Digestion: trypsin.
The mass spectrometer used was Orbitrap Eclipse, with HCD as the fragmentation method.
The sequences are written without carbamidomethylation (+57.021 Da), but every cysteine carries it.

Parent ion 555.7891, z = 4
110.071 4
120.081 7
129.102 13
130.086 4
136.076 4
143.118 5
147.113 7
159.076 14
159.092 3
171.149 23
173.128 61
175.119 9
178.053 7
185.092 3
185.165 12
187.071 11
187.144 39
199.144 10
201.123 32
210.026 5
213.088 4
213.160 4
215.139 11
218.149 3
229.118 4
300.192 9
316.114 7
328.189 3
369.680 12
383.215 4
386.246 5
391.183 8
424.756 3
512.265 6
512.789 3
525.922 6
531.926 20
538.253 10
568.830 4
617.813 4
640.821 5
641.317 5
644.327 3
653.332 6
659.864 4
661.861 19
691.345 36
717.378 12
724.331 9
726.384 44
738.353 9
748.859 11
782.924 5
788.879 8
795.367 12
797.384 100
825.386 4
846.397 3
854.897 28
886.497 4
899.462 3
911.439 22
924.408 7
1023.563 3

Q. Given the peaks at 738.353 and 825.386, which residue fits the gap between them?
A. The spacing comes out at 87.033. That corresponds to serine (S), residue mass 87.032.

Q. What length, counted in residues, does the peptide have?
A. Residue count: 20.

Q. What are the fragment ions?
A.
- 110.071: imm. H
- 159.076: int TG
- 171.149: int VV-CO
- 173.128: a2
- 175.119: y1
- 185.092: int SP
- 185.165: int IV-CO
- 199.144: int VV
- 201.123: b2
- 213.088: int DP
- 213.160: int IV
- 229.118: int ID
- 300.192: b3
- 328.189: int VID
- 369.680: y6++
- 383.215: y3
- 531.926: y14+++
- 640.821: y11++
- 641.317: y11++ isotope
- 691.345: y12++
- 738.353: y6
- 748.859: y13++
- 788.879: y14-NH3++
- 797.384: y14++
- 825.386: y7
- 854.897: y15++
- 911.439: y16++

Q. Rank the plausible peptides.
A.
1. SIVVIDPDTGRELSPEEAHR - 0.99

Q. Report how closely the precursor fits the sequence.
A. The error is +4.1 ppm, given a calculated m/z of 555.7868.

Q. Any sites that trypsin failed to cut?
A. The missed-cleavage count is 1, with no cut after R11.

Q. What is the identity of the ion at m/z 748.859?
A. The signal at m/z 748.859 corresponds to y13++, namely the last 13 residues (DTGRELSPEEAHR), charge 2+.